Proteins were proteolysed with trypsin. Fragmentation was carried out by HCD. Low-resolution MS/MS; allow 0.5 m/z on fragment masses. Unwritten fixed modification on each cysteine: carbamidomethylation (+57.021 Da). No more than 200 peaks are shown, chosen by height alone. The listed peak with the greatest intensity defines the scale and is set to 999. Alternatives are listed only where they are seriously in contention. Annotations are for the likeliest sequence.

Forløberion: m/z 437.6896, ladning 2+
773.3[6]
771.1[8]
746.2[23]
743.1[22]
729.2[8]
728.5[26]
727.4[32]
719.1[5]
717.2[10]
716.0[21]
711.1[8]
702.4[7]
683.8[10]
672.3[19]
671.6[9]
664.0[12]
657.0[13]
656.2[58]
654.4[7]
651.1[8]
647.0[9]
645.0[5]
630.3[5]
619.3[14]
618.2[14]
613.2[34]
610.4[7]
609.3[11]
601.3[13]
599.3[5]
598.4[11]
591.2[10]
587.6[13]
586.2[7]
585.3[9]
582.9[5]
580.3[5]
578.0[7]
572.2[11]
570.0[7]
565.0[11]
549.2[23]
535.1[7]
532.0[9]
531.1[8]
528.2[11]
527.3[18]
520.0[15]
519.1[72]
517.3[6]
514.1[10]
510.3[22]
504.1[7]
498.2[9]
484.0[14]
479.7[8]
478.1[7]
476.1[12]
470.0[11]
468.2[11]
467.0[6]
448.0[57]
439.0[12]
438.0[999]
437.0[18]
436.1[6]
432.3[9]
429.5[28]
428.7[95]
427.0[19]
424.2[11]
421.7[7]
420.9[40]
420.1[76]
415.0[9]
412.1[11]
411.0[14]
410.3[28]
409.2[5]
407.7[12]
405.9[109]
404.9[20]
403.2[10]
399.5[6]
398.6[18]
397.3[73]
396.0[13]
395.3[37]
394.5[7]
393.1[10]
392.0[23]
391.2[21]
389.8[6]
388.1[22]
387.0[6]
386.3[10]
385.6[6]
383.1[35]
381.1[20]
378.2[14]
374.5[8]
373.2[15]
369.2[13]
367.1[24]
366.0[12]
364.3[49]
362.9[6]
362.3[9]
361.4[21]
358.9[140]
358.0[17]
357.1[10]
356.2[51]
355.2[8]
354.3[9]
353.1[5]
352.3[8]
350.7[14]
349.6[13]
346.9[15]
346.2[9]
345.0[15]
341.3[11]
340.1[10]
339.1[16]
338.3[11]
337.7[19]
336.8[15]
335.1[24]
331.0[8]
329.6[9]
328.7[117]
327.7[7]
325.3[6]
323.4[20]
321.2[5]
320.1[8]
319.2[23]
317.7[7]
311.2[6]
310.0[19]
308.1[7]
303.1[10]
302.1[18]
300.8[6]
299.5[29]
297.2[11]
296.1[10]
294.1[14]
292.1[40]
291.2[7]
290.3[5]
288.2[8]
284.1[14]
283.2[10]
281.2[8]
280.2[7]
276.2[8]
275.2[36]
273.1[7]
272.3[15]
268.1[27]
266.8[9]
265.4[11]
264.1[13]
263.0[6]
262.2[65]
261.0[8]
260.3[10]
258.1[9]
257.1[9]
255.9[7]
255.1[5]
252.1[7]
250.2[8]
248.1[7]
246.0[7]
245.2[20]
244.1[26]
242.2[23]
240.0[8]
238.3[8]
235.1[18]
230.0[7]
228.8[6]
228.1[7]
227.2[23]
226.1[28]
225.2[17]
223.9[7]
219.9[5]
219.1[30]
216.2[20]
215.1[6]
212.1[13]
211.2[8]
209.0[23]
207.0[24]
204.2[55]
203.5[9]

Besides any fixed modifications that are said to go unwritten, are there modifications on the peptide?
Affirmative: oxidation on M1.

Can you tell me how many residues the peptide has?
Number of residues: 8.

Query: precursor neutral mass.
873.365 Da, found by subtracting 1.00728 from the m/z and multiplying the difference by 2.

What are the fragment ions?
262.2 [y2+ +DK]; 391.2 [y3+ +E]; 448.0 [y4+ +G]; 519.1 [y5+ +A]; 656.2 [y6+ +H]; 328.7 [y6++]; 727.4 [y7+ +A]; 364.3 [y7++]; 219.1 [b2+ +M[Oxidation]A]; 356.2 [b3+ +H]; 613.2 [b6+ +AGE]; 428.7 [parent-H2O++]; 357.1 [b3+ M+1]; 520.0 [y5+ M+1]; 657.0 [y6+ M+1]

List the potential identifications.
M[Oxidation]AHAGEDK
Estimated confidence: 99%
Not ruled out: none found

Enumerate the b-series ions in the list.
b2, b3 and b6.

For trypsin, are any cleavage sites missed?
None present.

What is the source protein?
Bifunctional homocysteine S-methyltransferase/5,10-methylenetetrahydrofolate reductase (yitJ, O06745), residues 548 to 555.

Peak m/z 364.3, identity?
The peak at m/z 364.3 is assigned to y7++, which represents the last 7 residues (AHAGEDK), charge 2+.